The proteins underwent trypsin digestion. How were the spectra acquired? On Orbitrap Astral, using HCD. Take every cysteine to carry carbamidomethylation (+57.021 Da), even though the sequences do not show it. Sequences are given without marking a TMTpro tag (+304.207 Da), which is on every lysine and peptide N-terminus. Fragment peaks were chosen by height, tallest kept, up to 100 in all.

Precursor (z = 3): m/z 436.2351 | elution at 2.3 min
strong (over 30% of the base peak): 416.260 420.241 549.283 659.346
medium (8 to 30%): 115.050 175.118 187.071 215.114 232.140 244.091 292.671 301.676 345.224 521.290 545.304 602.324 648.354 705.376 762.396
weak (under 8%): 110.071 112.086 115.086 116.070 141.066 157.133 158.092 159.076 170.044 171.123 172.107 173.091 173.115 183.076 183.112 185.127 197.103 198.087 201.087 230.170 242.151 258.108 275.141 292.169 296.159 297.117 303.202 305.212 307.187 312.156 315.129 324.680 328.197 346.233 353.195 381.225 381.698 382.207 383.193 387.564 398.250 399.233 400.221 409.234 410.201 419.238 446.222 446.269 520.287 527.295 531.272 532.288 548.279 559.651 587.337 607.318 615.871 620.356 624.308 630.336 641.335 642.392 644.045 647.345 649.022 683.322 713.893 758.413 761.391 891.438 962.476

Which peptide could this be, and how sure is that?
DEVGGEALGR 99%

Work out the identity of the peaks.
y1 175.12; y2 232.14; y3 345.22; y3^2 173.12; y4 416.26; y5 545.30; y6 602.32; y7 659.35; y8 758.41; b1 420.24; b2 549.28; b3 648.35; b4 705.38; b5 762.40; b6 891.44; b7 962.48; y1-17 158.09; y2-17 215.11; y3-17 328.20; y4-18 398.25; y4-17 399.23; y5-18 527.30; y7-18 641.34; b2-18 531.27; b3-18 630.34; a2 521.29; a3 620.36; int(GG) 115.05; int(AL-28) 157.13; int(GE-28) 159.08; int(EA-28) 173.09; int(EA-18) 183.08; int(AL) 185.13; int(GE) 187.07; int(EA) 201.09; int(ALG) 242.15; int(GGE) 244.09; int(GEA) 258.11; int(GGEA) 315.13; imm R-17 112.09; intact tag 305.21

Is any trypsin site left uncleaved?
No, none.

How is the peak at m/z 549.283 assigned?
The signal at m/z 549.283 corresponds to b2, namely the first 2 residues (DE), charge 1+.

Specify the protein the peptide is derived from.
Hemoglobin subunit beta (HBB, P68871), residues 22 to 31 (shared; other genes: 2).

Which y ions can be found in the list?
y1, y2, y3, y4, y5, y6, y7 and y8.